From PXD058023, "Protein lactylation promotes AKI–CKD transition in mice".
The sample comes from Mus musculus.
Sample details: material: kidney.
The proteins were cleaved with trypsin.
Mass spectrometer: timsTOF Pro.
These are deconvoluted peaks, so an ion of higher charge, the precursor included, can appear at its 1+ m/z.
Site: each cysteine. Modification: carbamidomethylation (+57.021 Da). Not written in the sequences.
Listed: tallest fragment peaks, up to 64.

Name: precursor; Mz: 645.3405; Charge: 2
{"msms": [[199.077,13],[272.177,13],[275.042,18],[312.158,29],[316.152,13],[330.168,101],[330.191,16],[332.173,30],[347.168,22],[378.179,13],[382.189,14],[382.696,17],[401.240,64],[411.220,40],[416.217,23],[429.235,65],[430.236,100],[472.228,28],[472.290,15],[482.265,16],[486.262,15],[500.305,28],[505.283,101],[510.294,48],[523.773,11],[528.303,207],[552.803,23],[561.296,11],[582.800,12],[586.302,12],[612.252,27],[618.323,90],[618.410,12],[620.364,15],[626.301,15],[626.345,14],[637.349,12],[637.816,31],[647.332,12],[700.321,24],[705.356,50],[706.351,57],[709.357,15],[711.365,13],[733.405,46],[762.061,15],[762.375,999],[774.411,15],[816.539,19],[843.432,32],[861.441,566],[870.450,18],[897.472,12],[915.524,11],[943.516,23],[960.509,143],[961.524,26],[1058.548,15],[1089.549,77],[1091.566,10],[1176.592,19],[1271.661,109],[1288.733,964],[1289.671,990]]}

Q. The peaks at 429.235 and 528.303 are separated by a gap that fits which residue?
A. A residue mass of 99.068, that of valine (V), matches the observed gap of 99.068.

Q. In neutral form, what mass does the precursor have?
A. First m/z − 1.00728, then × 2: 1288.666 Da.

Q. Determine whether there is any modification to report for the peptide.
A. Yes. Present: hydroxyisobutyrylation on K9.

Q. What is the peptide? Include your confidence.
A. LSEVVGSGK[+86.0368]DGR
Certainty: very likely

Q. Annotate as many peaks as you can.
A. {"312.158": "b3-18", "316.152": "internal-SEV", "330.168": "b3", "347.168": "y3", "401.240": "a4", "411.220": "b4-18", "416.217": "internal-GSGK[+86.0368]", "429.235": "b4", "500.305": "a5", "510.294": "b5-18", "528.303": "b5", "561.296": "y4", "618.323": "y5", "705.356": "y6", "711.365": "b8-18", "762.375": "y7", "843.432": "y8-18", "861.441": "y8", "943.516": "b9", "960.509": "y9", "1058.548": "b10", "1089.549": "y10", "1176.592": "y11", "1289.671": "precursor"}

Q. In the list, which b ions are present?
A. b3, b4, b5, b9 and b10.

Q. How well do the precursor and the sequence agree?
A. The expected m/z is 645.3384, making the error +3.2 ppm.